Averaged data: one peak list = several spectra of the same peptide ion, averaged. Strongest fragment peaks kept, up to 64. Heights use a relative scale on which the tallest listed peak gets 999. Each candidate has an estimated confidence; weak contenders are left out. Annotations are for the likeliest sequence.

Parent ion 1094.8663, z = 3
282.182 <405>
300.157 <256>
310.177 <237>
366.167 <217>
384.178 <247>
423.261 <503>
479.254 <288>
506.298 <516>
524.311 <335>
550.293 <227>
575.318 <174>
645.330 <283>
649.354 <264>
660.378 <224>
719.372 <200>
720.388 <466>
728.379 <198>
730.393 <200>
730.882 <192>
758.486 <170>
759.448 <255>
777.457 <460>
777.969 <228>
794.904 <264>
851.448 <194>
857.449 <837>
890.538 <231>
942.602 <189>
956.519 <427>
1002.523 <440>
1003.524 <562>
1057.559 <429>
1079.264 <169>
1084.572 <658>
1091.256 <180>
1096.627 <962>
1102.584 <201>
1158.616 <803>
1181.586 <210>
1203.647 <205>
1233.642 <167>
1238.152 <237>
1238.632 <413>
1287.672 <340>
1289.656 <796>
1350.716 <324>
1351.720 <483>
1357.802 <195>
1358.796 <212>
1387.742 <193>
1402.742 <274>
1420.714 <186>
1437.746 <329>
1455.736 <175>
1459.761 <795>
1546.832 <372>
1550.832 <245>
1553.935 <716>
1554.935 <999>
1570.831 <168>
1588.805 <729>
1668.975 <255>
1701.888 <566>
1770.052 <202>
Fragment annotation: [(575.318, "y5"), (1002.523, "y9"), (1084.572, "y10-NH3")]
Sequence: GADMAMIFQEPMTSLNPVFTVGEQIAESIR
Estimated confidence: tentative, 60%
Not ruled out: none close

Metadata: Species: Escherichia coli. Ions fragmented via HCD.